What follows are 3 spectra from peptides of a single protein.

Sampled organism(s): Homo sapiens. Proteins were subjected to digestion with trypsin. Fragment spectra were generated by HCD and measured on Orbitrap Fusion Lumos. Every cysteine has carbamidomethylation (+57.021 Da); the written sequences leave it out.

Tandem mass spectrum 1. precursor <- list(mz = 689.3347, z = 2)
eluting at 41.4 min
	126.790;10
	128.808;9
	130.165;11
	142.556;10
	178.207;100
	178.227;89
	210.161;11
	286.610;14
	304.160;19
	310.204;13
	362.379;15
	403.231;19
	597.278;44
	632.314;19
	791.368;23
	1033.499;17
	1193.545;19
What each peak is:
y2	304.160
y3	403.231
y6	791.368
y7	1033.499
y8	1193.545
y8(2+)	597.278
Interpretation: ALCK(gg)ECVVER, probability 99%

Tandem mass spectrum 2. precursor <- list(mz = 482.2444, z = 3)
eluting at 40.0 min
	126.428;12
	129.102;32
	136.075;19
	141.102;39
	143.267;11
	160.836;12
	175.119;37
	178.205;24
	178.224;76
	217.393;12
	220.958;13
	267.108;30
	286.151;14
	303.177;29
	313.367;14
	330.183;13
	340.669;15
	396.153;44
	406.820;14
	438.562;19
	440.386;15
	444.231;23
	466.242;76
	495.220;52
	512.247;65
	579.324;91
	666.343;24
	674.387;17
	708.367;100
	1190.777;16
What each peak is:
y1	175.119
y2	303.177
y3	466.242
y4	579.324
y5	708.367
b2	267.108
b3	396.153
b4	495.220
y2-NH3	286.151
Imm-Y	136.075
Interpretation: HEEVK(gg)ELYQR, probability 99%

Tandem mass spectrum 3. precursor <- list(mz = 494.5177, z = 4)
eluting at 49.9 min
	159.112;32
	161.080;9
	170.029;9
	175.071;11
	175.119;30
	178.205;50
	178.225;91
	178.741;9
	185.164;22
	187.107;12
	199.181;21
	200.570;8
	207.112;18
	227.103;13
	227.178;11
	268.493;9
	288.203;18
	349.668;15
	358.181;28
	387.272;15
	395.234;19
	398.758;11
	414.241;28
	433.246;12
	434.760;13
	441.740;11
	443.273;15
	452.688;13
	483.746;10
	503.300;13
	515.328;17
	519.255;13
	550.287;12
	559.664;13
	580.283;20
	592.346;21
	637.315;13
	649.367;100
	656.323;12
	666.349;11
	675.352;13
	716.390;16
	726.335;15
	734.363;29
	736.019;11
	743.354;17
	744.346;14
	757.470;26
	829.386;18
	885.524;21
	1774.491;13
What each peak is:
y1	175.119
y2	288.203
y3	387.272
y4	515.328
y5	757.470
y6	885.524
y6(2+)	443.273
b5	580.283
b6	743.354
y6-NH3(2+)	434.760
internal QNYI	519.255
Interpretation: ISHQNYIAYQK(gg)QVIR, probability 99%

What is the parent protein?
Ubiquitin carboxyl-terminal hydrolase 48 (USP48, Q86UV5).

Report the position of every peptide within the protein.
HEEVKELYQR (469-478), ALCKECVVER (552-561), ISHQNYIAYQKQVIR (919-933).

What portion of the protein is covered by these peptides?
3% (35 of 1035 residues).